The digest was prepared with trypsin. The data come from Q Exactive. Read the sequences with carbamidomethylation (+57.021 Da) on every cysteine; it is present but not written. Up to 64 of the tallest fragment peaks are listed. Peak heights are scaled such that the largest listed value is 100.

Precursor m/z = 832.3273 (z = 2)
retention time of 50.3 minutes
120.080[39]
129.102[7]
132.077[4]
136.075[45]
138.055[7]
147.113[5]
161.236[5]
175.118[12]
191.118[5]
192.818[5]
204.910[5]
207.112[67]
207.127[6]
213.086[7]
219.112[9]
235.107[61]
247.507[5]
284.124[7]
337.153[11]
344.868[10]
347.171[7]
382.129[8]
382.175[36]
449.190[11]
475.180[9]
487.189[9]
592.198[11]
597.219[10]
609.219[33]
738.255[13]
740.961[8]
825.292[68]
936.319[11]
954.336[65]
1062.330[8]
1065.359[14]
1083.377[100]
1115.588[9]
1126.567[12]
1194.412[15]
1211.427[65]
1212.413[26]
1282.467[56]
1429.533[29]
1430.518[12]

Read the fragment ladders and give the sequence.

The neutral mass calculated from the precursor m/z 832.3273 and charge 2+ is 1662.640 Da.

The y ladder begins at 19.018 (water plus a proton) and is read from the C-terminus:
y1 175.118: +156.100 = R
y3 449.190: +274.072 = a gap (could be C(+57.02) + N, in either order)
y4 609.219: +160.029 = C(+57.02)
y5 738.255: +129.036 = E
y6 825.292: +87.037 = S
y7 954.336: +129.044 = E
y8 1083.377: +129.041 = E
y9 1211.427: +128.050 = Q
y10 1282.467: +71.040 = A
y11 1429.533: +147.066 = F
What is left from the last y ion to MH+: 234.11 = a gap (could be A + Y, or F + S, or H + P, in either order)

b fragments, read from the N-terminus, starting with one proton (1.007):
b2 235.107: +234.100 = a gap (could be A + Y, or F + S, or H + P, in either order)
b3 382.175: +147.068 = F

So far the sequence reads [gap 234.100]FAQEESEC[gap 274.072]R, with masses in place of the unread parts.

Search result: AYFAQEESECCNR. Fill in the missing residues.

AY accounts for the 234.100 gap (calc. 234.100).
C[Carbamidomethyl]N accounts for the 274.072 gap (calc. 274.074).
Total: 1662.640 Da calculated, 1662.640 Da from the precursor.

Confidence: 0.99
Fragment annotation: 1083.377 (y8); 825.292 (y6); 207.112 (a2); 1211.427 (y9); 954.336 (y7); 235.107 (b2); 1282.467 (y10); 136.075 (Y immonium); 120.080 (F immonium); 382.175 (b3); 609.219 (y4); 1429.533 (y11); 1194.412 (y9-NH3); 1065.359 (y8-H2O); 738.255 (y5); 175.118 (y1); 936.319 (y7-H2O); 449.190 (y3); 592.198 (y4-NH3); 597.219 (y9-H2O^2+); 219.112 (int FA); 347.171 (int FAQ); 191.118 (int FA-CO)